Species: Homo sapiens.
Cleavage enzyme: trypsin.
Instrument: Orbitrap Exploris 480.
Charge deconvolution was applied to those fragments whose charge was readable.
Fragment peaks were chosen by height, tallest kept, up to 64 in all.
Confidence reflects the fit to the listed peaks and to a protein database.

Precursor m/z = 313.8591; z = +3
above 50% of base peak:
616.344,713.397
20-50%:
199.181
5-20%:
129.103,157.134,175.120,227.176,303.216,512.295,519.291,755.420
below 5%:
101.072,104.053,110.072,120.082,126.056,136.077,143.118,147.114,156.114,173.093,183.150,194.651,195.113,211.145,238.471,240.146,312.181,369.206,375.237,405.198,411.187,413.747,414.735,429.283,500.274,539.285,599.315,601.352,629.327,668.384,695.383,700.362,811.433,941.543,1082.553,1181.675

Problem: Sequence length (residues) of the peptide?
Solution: 8 amino acid residues.

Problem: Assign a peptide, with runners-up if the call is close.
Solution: LLPPSEKR
Confidence: secure

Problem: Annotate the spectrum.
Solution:
  175.120 y1
  303.216 y2
  519.291 y4
  616.344 y5
  713.397 y6
  238.471 y6(3+)
  413.747 y7(2+)
  227.176 b2
  599.315 y5-NH3
  695.383 y6-H2O
  199.181 a2
  183.150 internal-LP-CO
  195.113 internal-PP
  211.145 internal-LP
  411.187 internal-PPSE
  539.285 internal-PPSEK